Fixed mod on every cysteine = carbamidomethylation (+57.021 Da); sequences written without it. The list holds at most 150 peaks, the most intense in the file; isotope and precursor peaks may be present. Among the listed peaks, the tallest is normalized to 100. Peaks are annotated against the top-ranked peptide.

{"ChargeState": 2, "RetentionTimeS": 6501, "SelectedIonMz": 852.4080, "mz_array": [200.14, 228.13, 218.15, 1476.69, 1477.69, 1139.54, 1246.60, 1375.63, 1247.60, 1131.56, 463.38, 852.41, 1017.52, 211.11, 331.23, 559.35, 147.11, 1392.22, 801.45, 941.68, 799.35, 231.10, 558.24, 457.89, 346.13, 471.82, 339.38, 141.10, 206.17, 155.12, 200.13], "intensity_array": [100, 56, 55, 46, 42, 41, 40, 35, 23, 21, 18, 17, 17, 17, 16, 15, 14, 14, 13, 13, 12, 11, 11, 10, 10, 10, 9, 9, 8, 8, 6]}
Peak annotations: 147.11: y(1), 218.15: y(2), 331.23: y(3), 559.35: y(5), 801.45: y(7), 1017.52: y(9), 1131.56: y(10), 1246.60: y(11), 1375.63: y(12), 1476.69: y(13), 228.13: b(2), 211.11: b(2)-NH3, 200.14: a(2), 231.10: int. TE, 346.13: int. TED, 1247.60: y(11)+i, 1477.69: y(13)+i
Interpretation: NLTEDNSQ(deam)NQDLIAK
How sure: probable, 90%
Modified residues: deamidation on Q8
Elemental formula: C69H114N20O30
Precursor mass error: +0.3 ppm
Explained intensity: 74%
Backbone bonds with an ion: 10 of 14
Protein: Ataxin-10 (ATXN10, Q9UBB4)
Protein's organism: Homo sapiens

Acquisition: Sample: Homo sapiens. The study develops improved snoRNA-based (47snoMEN) vectors for gene knock-down and protein replacement in human cells. SILAC proteomics compared the steady-state proteome of a stable U2OS GFP-SMN1 protein replacement line made with the 47snoMEN vector against the parental U2OS line, in three independent experiments with peptide fractionation. Enzyme used for proteolysis: trypsin. Fragmentation mode: HCD.